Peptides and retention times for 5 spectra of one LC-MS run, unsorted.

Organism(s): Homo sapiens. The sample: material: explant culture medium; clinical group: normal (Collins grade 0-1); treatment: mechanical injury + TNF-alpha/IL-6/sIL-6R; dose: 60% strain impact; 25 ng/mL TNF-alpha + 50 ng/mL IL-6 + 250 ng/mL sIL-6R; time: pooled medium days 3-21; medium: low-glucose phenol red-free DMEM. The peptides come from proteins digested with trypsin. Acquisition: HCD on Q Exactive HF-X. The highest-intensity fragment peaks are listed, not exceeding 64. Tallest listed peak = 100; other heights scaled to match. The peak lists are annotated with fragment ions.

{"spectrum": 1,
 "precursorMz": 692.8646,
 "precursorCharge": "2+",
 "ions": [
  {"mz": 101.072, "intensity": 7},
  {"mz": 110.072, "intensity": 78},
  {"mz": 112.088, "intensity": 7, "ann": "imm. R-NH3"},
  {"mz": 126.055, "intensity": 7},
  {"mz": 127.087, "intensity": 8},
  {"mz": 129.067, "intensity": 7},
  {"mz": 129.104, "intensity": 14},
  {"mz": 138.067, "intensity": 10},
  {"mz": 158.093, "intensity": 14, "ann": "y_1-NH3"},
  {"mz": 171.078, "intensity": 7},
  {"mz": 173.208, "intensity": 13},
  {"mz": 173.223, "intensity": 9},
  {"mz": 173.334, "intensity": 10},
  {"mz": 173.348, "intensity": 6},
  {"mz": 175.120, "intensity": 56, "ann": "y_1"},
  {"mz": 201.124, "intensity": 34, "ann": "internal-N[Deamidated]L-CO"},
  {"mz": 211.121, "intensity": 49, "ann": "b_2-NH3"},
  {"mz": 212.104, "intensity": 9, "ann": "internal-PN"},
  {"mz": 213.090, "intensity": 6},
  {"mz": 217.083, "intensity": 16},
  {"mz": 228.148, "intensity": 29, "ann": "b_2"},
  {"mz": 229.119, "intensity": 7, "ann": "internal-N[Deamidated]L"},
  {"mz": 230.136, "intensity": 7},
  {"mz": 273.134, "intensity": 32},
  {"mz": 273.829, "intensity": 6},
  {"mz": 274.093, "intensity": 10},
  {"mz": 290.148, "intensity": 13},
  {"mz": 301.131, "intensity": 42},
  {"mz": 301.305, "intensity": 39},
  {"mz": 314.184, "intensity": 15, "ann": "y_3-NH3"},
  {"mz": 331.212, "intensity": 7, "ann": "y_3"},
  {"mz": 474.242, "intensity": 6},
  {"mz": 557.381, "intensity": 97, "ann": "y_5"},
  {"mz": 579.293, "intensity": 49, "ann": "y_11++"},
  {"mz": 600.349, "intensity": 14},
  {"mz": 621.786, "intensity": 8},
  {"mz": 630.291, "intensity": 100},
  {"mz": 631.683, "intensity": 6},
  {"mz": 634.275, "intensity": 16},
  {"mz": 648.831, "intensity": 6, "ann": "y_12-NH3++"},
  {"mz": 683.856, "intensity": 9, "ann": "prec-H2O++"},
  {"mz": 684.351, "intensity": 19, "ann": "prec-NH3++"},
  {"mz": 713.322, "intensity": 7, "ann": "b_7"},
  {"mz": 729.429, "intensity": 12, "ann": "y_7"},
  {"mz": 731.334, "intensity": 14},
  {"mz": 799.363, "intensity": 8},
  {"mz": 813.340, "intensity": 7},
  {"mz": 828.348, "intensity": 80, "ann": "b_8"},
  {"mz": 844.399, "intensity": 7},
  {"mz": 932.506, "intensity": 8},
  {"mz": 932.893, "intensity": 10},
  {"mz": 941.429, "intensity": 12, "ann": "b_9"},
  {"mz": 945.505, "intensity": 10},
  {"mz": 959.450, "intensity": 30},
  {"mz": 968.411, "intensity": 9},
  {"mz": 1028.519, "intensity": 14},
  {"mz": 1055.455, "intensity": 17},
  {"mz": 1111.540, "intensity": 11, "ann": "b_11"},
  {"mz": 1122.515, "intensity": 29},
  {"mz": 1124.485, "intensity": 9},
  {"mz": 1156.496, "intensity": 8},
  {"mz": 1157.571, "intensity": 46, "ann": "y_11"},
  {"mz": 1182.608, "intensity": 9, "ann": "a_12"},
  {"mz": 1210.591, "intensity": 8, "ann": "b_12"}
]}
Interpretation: ARPNC[Carbamidomethyl]GGN[Deamidated]LLGVR
Reliability: 0.99
tR = 20.0 min

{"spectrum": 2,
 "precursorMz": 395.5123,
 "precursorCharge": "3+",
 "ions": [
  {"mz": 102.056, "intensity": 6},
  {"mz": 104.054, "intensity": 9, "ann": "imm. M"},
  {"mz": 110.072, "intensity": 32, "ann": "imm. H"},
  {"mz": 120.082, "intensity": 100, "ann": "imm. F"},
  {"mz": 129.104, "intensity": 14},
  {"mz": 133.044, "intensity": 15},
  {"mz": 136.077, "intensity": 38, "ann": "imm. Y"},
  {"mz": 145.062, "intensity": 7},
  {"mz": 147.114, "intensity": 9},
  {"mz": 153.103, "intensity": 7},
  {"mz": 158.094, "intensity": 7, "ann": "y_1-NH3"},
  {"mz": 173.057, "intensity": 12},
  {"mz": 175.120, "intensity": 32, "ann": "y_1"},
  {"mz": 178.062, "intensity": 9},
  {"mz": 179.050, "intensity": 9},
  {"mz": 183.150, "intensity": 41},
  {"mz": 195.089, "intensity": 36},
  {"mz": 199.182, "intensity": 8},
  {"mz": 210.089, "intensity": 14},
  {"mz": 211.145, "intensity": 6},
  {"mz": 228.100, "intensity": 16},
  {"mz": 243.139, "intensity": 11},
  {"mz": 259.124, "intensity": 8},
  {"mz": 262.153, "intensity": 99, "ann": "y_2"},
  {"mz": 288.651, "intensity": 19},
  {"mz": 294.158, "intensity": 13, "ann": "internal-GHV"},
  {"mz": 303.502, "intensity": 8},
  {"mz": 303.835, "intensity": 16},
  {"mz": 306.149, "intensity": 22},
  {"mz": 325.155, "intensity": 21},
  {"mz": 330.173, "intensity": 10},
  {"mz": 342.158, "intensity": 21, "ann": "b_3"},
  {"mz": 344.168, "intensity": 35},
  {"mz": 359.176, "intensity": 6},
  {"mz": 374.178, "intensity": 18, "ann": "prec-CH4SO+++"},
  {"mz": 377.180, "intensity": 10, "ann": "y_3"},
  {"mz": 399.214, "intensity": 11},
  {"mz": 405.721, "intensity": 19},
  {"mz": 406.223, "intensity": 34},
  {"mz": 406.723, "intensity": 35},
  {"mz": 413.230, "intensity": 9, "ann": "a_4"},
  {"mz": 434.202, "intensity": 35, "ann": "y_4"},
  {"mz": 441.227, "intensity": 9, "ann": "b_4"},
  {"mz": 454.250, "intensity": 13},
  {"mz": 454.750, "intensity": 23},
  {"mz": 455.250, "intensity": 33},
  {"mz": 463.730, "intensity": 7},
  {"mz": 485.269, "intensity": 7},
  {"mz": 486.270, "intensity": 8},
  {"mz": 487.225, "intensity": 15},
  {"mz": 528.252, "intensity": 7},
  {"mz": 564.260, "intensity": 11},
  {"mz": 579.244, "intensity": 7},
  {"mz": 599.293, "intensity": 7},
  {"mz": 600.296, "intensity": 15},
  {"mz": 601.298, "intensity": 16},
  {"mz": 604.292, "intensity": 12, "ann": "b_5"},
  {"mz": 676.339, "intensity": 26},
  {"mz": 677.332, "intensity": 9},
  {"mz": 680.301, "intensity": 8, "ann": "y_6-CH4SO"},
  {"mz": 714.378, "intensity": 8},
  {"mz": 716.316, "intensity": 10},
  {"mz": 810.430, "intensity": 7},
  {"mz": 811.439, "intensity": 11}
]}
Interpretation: FGHVYM[Oxidation]GN[Deamidated]SR
Reliability: 0.99
tR = 14.0 min

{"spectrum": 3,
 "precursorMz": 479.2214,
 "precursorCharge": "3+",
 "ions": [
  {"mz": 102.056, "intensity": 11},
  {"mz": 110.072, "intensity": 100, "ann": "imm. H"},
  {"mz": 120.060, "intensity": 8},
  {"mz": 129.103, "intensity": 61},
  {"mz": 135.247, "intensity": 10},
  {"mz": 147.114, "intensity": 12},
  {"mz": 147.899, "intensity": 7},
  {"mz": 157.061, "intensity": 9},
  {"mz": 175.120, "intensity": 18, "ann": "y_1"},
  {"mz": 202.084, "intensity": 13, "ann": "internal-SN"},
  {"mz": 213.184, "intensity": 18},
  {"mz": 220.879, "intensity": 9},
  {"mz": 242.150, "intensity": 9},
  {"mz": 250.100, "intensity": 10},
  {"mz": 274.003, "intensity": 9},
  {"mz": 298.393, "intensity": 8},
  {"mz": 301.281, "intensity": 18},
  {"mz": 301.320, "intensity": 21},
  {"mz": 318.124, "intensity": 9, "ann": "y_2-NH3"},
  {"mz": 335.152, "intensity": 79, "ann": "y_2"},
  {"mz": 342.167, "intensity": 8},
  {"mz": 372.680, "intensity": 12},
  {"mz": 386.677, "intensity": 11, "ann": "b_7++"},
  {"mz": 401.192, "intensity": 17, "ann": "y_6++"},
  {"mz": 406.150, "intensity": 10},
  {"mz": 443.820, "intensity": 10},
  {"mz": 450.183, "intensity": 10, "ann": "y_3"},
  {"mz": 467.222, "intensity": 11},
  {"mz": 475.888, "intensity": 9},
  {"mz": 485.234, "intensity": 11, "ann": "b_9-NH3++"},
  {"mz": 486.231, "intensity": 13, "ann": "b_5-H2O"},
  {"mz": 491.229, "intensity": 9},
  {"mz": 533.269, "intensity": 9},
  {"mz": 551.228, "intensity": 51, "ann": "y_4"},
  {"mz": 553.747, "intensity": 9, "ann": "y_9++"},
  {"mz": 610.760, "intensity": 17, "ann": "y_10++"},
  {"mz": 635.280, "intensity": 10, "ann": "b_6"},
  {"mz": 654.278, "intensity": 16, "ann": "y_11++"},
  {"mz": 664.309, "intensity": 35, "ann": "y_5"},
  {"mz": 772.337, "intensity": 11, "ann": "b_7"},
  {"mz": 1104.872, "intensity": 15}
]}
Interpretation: KSNSSMHITDC[Carbamidomethyl]R
Reliability: 0.99
tR = 10.8 min

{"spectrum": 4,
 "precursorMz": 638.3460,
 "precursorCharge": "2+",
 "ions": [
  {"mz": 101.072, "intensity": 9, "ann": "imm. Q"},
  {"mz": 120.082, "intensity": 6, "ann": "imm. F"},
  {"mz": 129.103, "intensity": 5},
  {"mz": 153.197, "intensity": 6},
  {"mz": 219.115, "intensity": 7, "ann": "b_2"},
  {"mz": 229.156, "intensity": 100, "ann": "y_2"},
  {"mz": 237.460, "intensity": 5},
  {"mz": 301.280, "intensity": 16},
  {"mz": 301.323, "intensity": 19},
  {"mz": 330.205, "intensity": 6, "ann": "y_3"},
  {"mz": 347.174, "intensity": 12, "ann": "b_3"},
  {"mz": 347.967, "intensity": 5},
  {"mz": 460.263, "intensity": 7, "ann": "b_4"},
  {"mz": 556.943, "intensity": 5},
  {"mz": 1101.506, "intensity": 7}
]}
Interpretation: AFQLWSNVTPL
Reliability: 0.99
tR = 49.6 min

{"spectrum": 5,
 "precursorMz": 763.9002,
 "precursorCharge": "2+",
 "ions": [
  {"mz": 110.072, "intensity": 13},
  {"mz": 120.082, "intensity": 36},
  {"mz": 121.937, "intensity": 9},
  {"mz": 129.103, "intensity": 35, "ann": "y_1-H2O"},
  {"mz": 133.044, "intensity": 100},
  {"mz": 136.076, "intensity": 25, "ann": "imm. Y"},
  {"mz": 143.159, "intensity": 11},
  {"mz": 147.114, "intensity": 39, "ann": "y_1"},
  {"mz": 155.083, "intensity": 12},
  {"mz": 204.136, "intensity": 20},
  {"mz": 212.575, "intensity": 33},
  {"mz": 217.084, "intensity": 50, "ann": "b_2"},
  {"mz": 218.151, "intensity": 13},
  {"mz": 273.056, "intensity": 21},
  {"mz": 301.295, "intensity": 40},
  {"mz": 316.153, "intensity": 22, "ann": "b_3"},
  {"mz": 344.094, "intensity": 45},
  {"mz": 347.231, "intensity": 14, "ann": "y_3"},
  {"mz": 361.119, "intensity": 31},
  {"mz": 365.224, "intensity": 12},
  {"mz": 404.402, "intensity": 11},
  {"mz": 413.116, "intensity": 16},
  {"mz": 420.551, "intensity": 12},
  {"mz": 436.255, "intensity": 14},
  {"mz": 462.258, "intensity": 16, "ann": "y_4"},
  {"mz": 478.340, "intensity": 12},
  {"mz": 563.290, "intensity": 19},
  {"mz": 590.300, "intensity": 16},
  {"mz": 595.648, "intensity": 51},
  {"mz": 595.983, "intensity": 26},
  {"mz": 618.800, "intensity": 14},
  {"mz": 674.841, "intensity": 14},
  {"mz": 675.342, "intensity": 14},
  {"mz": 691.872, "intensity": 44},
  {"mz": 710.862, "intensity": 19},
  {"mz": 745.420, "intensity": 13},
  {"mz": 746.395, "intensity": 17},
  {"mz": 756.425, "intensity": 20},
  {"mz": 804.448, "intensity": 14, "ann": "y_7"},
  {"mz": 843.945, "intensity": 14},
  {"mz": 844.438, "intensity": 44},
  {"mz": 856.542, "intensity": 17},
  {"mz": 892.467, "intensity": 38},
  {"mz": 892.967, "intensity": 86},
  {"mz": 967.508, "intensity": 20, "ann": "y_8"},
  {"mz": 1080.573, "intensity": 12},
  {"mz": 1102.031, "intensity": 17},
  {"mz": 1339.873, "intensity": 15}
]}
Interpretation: SEVMLYQTIN[Deamidated]SLK
Reliability: 0.98
tR = 34.8 min